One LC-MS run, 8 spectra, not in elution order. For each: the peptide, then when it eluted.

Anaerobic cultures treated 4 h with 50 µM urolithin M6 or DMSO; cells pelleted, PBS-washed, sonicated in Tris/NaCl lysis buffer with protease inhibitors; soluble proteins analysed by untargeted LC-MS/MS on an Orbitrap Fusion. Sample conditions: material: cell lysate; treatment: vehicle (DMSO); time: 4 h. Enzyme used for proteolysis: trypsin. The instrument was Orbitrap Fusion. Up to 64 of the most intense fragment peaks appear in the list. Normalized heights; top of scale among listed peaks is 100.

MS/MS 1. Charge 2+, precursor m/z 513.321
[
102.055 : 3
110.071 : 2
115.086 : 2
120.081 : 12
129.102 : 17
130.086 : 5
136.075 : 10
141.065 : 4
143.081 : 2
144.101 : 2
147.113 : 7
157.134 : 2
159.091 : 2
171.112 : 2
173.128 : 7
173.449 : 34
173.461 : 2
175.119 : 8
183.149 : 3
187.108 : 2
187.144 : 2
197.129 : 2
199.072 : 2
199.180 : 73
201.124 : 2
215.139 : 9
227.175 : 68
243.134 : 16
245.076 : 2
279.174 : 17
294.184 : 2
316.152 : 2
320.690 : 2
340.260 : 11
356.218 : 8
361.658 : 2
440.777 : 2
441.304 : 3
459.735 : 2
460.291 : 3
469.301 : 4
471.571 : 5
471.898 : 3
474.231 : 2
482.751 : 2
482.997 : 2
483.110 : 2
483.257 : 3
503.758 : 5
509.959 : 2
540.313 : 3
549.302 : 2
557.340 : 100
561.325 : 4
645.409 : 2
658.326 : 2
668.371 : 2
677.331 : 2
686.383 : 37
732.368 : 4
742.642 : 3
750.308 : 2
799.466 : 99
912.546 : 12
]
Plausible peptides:
1) ILLEPSVVR: firm, 99%
Annotated peaks: 557.340 [y5+], 799.466 [y7+], 199.180 [a2+], 227.175 [b2+], 686.383 [y6+], 279.174 [y5++], 243.134 [internal LE], 912.546 [y8+], 340.260 [b3+], 215.139 [internal LE-CO], 356.218 [internal LLE], 175.119 [y1+], 469.301 [b4+], 102.055 [imm E], 441.304 [a4+], 540.313 [y5-NH3+], 460.291 [y4+], 668.371 [y6-H2O+], 187.108 [internal SV]
RT (min): 87.4

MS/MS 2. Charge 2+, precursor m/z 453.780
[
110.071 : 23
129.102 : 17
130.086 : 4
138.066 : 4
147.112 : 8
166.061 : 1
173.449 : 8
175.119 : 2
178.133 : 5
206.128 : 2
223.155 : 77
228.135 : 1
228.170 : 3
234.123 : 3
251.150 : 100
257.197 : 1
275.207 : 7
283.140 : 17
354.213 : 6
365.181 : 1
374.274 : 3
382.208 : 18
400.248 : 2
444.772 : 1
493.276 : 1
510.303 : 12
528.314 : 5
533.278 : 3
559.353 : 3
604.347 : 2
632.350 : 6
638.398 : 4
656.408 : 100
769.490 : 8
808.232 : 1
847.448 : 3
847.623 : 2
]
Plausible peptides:
1) HLPGQVKK: firm, 99%
Annotated peaks: 251.150 [b2+], 656.408 [y6+], 223.155 [a2+], 110.071 [imm H], 382.208 [internal PGQV], 283.140 [internal PGQ], 129.102 [y1-H2O+], 510.303 [internal PGQVK], 147.112 [y1+], 769.490 [y7+], 275.207 [y2+], 632.350 [b6+], 130.086 [y1-NH3+], 533.278 [b5+], 228.170 [internal VK], 374.274 [y3+], 559.353 [y5+], 444.772 [p-H2O++], 257.197 [y2-H2O+], 228.135 [internal QV]
RT (min): 20.3

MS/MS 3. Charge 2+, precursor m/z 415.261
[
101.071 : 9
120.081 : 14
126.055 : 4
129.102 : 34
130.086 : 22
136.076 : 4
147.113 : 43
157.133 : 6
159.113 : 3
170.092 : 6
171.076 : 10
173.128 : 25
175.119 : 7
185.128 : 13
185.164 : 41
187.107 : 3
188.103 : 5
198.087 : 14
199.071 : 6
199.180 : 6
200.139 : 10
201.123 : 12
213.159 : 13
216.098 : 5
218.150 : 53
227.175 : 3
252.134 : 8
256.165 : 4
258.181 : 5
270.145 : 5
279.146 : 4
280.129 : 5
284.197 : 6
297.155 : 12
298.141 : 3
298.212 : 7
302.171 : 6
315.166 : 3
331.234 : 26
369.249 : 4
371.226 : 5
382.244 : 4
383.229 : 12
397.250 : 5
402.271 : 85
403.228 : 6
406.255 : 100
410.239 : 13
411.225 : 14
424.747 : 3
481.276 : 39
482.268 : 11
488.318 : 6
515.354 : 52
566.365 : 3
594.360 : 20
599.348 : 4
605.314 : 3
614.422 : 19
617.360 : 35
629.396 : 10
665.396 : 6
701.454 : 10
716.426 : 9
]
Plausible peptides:
1) QSVIALAK: firm, 99%
Annotated peaks: 406.255 [p-H2O++], 402.271 [y4+], 218.150 [y2+], 515.354 [y5+], 147.113 [y1+], 185.164 [internal VI-CO], 481.276 [b5-H2O+], 129.102 [y1-H2O+], 331.234 [y3+], 130.086 [y1-NH3+], 594.360 [b6-H2O+], 614.422 [y6+], 198.087 [b2-H2O+], 411.225 [b4-NH3+], 185.128 [internal IA], 410.239 [b4-H2O+], 213.159 [internal VI], 297.155 [b3-H2O+], 201.123 [y2-NH3+], 701.454 [y7+], 200.139 [y2-H2O+], 101.071 [a1+], 298.212 [internal IAL], 665.396 [b7-H2O+], 199.071 [b2-NH3+], 284.197 [internal VIA], 157.133 [internal IA-CO], 216.098 [b2+], 371.226 [internal SVIA], 188.103 [a2+], 258.181 [y5++], 369.249 [internal IALA], 256.165 [internal ALA], 159.113 [internal SV-CO], 298.141 [b3-NH3+], 315.166 [b3+], 187.107 [internal SV]
RT (min): 62.8

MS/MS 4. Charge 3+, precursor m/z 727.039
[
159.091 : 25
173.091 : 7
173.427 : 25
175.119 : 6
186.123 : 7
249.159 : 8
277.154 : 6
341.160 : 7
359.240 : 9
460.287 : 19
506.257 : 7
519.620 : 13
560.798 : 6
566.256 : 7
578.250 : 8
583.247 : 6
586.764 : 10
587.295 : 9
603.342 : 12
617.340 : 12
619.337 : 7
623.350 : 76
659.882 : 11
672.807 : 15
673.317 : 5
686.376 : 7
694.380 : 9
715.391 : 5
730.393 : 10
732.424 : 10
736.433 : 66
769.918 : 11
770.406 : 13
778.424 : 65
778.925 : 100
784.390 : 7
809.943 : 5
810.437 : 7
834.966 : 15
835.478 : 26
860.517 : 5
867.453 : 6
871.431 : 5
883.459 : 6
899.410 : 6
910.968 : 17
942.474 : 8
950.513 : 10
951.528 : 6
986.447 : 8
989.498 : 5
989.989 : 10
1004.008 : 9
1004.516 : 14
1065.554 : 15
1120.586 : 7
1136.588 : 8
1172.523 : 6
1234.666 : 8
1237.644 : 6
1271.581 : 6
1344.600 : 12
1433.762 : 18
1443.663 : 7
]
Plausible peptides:
1) ATWSDGKPVTADDVIYTALR: firm, 99%
Annotated peaks: 623.350 [y5+], 736.433 [y6+], 159.091 [imm W], 460.287 [y4+], 1433.762 [y13+], 910.968 [y17++], 1065.554 [y9+], 672.807 [b13++], 1004.516 [y18++ M+1], 1344.600 [b13+], 950.513 [y8+], 1004.008 [y18++], 359.240 [y3+], 1136.588 [y10+], 942.474 [b9+], 173.091 [b2+], 341.160 [b3-H2O+], 1443.663 [b14+], 867.453 [y16++], 175.119 [y1+], 1237.644 [y11+], 809.943 [y15++]
RT (min): 111.4

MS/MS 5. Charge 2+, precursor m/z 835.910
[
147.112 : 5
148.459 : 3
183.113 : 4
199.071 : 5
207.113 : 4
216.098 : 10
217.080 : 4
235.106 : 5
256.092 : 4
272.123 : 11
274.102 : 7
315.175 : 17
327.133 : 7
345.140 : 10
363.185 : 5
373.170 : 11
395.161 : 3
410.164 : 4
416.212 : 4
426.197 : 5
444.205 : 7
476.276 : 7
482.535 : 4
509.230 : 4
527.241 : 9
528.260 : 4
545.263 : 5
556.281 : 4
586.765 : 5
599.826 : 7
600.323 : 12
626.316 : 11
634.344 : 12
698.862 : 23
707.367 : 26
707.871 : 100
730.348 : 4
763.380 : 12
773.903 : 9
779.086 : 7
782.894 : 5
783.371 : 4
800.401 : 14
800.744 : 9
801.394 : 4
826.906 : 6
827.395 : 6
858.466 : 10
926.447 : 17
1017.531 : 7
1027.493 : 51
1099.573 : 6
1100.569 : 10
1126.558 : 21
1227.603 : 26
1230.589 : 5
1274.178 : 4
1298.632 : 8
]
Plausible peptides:
1) VGDTATVTYEGTLTDK: firm, 99%
Annotated peaks: 1027.493 [y9+], 1227.603 [y11+], 1126.558 [y10+], 926.447 [y8+], 634.344 [y6+], 763.380 [y7+], 272.123 [b3+], 373.170 [b4+], 626.316 [b7-H2O+], 345.140 [internal GDTA], 527.241 [b6-H2O+], 1298.632 [y12+], 444.205 [b5+], 476.276 [y4+], 274.102 [internal GDT], 826.906 [p-H2O++], 827.395 [p-NH3++], 363.185 [y3+], 545.263 [b6+], 426.197 [b5-H2O+], 147.112 [y1+], 256.092 [internal GDT-H2O], 416.212 [a5+]
RT (min): 77.2

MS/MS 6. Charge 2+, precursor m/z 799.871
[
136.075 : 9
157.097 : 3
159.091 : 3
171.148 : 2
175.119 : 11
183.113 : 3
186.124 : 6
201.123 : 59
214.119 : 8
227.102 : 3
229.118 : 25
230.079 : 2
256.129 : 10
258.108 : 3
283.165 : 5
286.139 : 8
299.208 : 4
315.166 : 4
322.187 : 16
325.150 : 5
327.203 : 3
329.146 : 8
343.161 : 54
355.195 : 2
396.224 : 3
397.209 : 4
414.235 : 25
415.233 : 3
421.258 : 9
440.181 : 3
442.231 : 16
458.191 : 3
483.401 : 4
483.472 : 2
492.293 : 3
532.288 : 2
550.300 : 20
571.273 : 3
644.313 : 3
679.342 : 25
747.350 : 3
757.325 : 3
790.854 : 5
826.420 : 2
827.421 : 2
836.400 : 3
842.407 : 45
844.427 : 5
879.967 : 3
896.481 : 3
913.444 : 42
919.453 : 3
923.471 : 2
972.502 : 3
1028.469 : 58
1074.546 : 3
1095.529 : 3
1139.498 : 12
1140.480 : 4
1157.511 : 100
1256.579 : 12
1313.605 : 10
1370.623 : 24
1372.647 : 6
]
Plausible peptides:
1) DLGGVEDAYEEVFR: firm, 99%
Annotated peaks: 1157.511 [y9+], 201.123 [a2+], 1028.469 [y8+], 343.161 [b4+], 842.407 [y6+], 913.444 [y7+], 679.342 [y5+], 229.118 [b2+], 414.235 [a5+], 1370.623 [y12+], 550.300 [y4+], 322.187 [y2+], 442.231 [b5+], 1139.498 [y9-H2O+], 1256.579 [y10+], 175.119 [y1+], 1313.605 [y11+], 421.258 [y3+], 136.075 [imm Y], 214.119 [internal GGV], 286.139 [b3+], 325.150 [b4-H2O+], 1140.480 [y9-NH3+], 315.166 [a4+], 157.097 [internal GV], 327.203 [internal LGGV], 571.273 [b6+], 532.288 [y4-H2O+]
RT (min): 132.9

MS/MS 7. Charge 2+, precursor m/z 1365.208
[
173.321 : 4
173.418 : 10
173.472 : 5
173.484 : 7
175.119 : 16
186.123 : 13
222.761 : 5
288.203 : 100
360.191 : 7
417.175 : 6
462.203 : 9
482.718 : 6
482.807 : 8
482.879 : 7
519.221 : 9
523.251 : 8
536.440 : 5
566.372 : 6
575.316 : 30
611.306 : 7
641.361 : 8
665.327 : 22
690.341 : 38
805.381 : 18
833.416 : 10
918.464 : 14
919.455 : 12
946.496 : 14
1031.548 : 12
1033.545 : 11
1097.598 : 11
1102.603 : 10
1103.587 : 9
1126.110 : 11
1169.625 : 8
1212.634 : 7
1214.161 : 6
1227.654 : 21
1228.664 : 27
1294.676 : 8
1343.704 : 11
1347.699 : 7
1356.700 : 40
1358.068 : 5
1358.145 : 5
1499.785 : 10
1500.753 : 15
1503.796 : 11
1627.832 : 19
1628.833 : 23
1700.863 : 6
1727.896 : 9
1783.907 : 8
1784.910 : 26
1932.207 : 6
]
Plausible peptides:
1) AAYSSGKPALGVGAGNTPVIIDDTADIR: firm, 99%
Annotated peaks: 288.203 [y2+], 1356.700 [p-NH3++], 690.341 [y6+], 575.316 [y5+], 1228.664 [y11+ M+1], 1628.833 [y16+ M+1], 665.327 [b7+], 1227.654 [y11+], 1627.832 [y16+], 805.381 [y7+], 175.119 [y1+], 946.496 [b10+], 918.464 [y8+], 186.123 [internal GK], 1031.548 [y9+], 1102.603 [b12+], 833.416 [b9+], 1499.785 [y14+], 462.203 [b5-H2O+], 519.221 [b6-H2O+], 1783.907 [y18+], 1212.634 [y25++]
RT (min): 100.8

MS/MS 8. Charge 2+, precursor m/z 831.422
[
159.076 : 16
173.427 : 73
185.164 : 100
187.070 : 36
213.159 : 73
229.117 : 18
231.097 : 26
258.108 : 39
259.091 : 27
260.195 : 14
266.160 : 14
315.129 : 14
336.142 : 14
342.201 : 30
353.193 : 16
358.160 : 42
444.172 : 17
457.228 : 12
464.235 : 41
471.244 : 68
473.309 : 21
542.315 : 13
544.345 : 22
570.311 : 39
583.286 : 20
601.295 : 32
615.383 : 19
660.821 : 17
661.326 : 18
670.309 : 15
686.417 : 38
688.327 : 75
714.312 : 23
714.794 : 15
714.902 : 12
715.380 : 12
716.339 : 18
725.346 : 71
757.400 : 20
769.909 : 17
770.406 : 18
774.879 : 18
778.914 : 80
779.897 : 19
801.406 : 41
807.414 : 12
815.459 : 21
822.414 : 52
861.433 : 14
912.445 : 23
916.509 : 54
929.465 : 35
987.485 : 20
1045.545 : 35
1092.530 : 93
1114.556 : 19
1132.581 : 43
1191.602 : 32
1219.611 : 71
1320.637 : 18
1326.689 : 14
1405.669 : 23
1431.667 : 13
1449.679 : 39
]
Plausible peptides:
1) IVEEVYQISHKTES: firm, 99%
Annotated peaks: 185.164 [a2+], 1092.530 [y9+], 778.914 [b13++], 688.327 [y6+], 213.159 [b2+], 725.346 [y12++], 471.244 [b4+], 822.414 [p-H2O++], 358.160 [internal VEE], 801.406 [y7+], 464.235 [y4+], 570.311 [b5+], 1449.679 [y12+], 929.465 [y8+], 601.295 [y5+], 1191.602 [y10+], 342.201 [b3+], 259.091 [internal EE], 231.097 [internal TE], 912.445 [y8-NH3+], 583.286 [y5-H2O+], 774.879 [y13++], 1320.637 [y11+], 229.117 [internal VE], 716.339 [y12-H2O++], 661.326 [y11++ M+1], 660.821 [y11++], 353.193 [internal SHK], 670.309 [y6-H2O+], 336.142 [y3+], 1326.689 [b11+], 861.433 [b7+], 266.160 [internal HK], 542.315 [a5+], 1431.667 [y12-H2O+], 457.228 [internal VEEV]
RT (min): 69.2